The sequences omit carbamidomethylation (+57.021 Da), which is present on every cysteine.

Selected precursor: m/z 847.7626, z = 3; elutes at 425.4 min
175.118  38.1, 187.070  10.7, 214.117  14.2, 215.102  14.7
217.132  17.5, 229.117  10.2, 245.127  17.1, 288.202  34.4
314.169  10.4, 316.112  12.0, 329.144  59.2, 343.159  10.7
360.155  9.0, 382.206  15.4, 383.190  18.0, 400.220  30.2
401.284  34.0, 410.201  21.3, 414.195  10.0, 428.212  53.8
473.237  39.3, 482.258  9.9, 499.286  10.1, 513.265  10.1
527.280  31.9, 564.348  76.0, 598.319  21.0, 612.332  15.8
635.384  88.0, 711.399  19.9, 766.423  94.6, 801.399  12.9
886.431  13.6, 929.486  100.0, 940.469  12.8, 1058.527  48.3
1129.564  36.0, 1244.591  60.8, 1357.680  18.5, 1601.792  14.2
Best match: GGVDVVALNDPFLDAEYMAYLLR - 99%
PTMs: none; Molecular formula: C116H177N27O35S; Calculated mass: 2540.2621 Da; Error: +1.5 ppm; Matched intensity: 93%; Bonds covered: 18 of 22; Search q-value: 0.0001; Protein match: Glyceraldehyde-3-phosphate dehydrogenase (TRIADDRAFT_64020, B3RZS0); Position in protein: 24-46; Observed mass: 2540.266 Da; Order taken from the database: G1-V3, N9-D10, P11-F12
Annotation:
y1 175.118
y2 288.202
y3 401.284
y4 564.348
y5 635.384
y6 766.423
y7 929.486
y8 1058.527
y9 1129.564
y10 1244.591
y11 1357.680
y13 1601.792
y13^2 801.399
b3 214.117
b4 329.144
b5 428.212
b6 527.280
b7 598.319
b8 711.399
b10 940.469
b5-H2O 410.201
a5 400.220
a6 499.286
DA internal 187.070
VD internal 215.102
PF-CO internal 217.132
LD internal 229.117
PF internal 245.127
VDV internal 314.169
DAE internal 316.112
LND internal 343.159
DPF internal 360.155
ALND internal 414.195
DPFL internal 473.237

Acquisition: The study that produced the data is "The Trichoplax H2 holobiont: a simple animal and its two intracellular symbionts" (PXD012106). The sample material stems from Trichoplax sp. H2. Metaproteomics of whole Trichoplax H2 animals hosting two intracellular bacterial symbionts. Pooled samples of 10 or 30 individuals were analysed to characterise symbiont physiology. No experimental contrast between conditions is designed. Sample details: material: whole animals. Proteins were digested with trypsin. Acquisition details: instrument Q Exactive, fragmentation HCD.